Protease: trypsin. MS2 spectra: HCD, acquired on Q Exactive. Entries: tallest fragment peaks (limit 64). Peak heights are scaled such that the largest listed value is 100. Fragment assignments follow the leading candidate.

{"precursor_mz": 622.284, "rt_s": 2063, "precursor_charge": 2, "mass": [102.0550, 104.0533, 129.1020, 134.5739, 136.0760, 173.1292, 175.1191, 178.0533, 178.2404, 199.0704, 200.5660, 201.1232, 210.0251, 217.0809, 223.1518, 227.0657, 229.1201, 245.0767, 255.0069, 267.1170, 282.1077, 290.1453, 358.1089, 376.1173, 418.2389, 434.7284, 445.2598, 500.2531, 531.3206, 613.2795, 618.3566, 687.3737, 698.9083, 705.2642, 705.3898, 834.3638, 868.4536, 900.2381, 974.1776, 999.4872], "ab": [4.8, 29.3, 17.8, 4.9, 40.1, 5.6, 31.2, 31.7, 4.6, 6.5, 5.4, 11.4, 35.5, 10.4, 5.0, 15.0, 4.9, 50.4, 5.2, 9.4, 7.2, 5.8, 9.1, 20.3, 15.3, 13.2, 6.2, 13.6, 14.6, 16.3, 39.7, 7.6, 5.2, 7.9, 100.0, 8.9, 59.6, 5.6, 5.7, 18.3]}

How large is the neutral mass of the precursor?
The m/z less the proton mass (1.00728), all multiplied by 2, is 1242.553 Da.

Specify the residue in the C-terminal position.
Arginine [R].

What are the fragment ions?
{"y1 +R": 175.1191, "y2 +D": 290.1453, "y3 +K": 418.2389, "y4 +L": 531.3206, "y5 +S": 618.3566, "y6 +S": 705.3898, "y7 +Y": 868.4536, "y7²⁺": 434.7284, "y8 +M": 999.4872, "y8²⁺": 500.2531, "b2 +ED": 245.0767, "b3 +M": 376.1173, "y6-H2O": 687.3737, "b2-H2O": 227.0657, "b3-H2O": 358.1089, "a1": 102.0550, "a2": 217.0809, "prec-H2O²⁺": 613.2795, "int. SL-CO": 173.1292, "int. SL": 201.1232, "imm M": 104.0533, "imm Y": 136.0760}

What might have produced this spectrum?
EDMYSSLKDR (99%)